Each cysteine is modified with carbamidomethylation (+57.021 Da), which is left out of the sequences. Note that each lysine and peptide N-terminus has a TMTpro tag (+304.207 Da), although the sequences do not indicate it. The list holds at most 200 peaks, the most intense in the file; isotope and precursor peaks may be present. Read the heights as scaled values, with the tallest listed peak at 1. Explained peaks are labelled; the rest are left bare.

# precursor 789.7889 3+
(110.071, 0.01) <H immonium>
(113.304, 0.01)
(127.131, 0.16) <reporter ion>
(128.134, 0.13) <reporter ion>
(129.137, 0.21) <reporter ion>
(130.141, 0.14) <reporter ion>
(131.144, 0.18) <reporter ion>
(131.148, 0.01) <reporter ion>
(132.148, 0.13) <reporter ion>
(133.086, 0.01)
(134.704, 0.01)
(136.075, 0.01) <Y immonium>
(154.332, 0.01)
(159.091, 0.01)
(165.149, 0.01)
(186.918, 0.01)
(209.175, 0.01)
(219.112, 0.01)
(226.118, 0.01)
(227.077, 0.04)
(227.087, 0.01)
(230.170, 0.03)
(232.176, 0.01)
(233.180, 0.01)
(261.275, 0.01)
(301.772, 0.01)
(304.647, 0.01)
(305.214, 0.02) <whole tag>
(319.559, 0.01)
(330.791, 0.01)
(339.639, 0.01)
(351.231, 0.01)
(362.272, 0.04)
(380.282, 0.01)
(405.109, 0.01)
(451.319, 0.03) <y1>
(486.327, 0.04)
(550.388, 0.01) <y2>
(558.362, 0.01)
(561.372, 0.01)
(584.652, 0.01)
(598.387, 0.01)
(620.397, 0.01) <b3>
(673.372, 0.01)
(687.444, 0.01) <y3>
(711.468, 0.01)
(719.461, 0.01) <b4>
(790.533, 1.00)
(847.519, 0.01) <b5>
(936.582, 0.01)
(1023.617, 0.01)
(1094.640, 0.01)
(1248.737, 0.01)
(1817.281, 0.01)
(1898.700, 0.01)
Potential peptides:
1) ITTVQQAIDYATAHVK (90%)
Modifications: only the fixed ones; Elemental formula: C94[13C]14H177N23[15N]4O31; Intensity explained: 44%; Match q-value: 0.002; Order taken from the database: I1-T3, Q6-A13

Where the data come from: For digestion, trypsin was used. Tandem mass spectra were obtained on Orbitrap Exploris 480. Processing: isotope clusters collapsed and converted to charge 1; other peaks left as measured.